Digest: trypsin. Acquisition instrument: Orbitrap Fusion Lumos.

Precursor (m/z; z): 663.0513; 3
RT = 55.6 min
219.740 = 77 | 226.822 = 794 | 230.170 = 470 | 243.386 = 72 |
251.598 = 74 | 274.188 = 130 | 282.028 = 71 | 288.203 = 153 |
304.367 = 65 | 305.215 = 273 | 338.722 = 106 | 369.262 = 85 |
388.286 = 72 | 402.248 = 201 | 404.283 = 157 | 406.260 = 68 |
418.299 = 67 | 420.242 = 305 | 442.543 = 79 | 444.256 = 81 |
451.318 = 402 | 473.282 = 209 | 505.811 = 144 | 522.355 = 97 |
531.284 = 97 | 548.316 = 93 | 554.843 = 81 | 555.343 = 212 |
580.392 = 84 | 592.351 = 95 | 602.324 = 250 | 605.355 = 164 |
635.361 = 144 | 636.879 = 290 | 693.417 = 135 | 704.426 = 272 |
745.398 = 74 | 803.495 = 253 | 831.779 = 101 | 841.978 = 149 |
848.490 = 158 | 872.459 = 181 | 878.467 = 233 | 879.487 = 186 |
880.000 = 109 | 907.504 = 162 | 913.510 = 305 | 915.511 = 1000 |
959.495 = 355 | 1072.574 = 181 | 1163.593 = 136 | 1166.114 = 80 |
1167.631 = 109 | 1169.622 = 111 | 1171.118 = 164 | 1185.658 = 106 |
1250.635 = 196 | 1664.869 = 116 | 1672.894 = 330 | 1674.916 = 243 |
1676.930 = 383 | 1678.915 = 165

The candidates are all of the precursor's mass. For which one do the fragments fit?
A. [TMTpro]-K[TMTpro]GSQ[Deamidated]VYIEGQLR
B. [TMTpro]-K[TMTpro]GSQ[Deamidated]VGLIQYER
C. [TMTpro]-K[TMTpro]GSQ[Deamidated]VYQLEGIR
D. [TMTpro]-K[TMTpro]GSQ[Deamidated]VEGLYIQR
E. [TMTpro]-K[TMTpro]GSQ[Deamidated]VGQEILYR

(A)

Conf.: probable, 90%
Assigned peaks: 288.203 y(2), 305.215 cleaved tag, 369.262 b(1)^2, 473.282 y(4), 505.811 b(4)^2, 555.343 b(5)^2, 602.324 y(5), 636.879 b(6)^2, 693.417 b(7)^2, 878.467 y(7), 1250.635 y(11)